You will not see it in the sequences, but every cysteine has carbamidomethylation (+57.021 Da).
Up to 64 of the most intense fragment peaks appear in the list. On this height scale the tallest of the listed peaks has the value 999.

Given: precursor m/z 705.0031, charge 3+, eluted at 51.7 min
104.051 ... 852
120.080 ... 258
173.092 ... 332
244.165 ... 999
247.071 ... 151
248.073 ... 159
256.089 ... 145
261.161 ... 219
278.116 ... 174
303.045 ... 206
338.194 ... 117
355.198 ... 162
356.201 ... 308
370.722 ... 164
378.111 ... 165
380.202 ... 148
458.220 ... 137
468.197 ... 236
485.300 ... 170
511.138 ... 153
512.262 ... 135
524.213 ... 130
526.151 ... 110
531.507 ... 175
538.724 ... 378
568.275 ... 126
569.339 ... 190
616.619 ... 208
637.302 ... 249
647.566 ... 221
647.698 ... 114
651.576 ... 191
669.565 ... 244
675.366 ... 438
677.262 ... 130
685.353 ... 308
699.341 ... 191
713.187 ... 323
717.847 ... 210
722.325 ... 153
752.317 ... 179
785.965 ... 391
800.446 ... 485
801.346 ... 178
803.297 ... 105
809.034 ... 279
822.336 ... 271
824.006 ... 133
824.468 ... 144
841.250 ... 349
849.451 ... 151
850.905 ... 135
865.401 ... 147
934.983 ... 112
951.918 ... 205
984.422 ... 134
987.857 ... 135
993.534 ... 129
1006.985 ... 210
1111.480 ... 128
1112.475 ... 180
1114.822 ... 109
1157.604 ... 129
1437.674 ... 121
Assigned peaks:
  244.165 y2
  485.300 y4
  800.446 y7
  524.213 b5
  637.302 b6
  752.317 b7
  865.401 b8
  1111.480 b10
  355.198 y3-17
  850.905 y16-17^2+
  699.341 prec-17^3+
  378.111 int. MDM
  104.051 immonium M
  120.080 immonium F
Peptide call: M[Oxidation]FTAGIDLMDMASDILQPK
Assignment confidence: 0.90
Chemical formula: C91H149N21O30S3
Precursor mass error: -3.2 ppm
Intensity explained: 30%
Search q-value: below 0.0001
Source protein: Delta(3,5)-Delta(2,4)-dienoyl-CoA isomerase, mitochondrial (ECH1, Q13011)
Protein's organism: Homo sapiens
Neutral mass: 2111.987 Da
Stretches of unproven order: M1-G5, M9-D10, M11-A12, S13-I15, L16-Q17, P18-K19

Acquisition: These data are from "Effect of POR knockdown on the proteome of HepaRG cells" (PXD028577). Sampled organism(s): Homo sapiens. Sample details: strain: HepaRG; material: differentiated HepaRG cells; genotype: vector control. Proteolysis: trypsin. Mass spectrometer: 6550 iFunnel Q-TOF LC/MS.